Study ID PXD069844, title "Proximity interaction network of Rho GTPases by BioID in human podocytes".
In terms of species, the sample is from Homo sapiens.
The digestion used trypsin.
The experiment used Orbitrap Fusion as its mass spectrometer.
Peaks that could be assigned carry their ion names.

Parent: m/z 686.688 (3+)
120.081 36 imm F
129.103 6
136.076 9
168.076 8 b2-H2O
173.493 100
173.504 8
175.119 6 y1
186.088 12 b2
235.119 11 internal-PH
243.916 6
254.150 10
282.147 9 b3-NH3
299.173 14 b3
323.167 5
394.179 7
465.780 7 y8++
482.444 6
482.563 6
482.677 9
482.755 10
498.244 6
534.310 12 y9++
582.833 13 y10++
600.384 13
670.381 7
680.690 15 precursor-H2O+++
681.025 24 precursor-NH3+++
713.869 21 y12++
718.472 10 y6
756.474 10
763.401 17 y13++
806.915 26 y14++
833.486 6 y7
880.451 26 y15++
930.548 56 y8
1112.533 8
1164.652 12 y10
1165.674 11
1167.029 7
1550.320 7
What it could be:
1. QGIFSVTC[Carboxymethyl]PHPDIFLVAR: almost certain
Modifications: carboxymethylation on C8; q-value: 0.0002; Taxon: Homo sapiens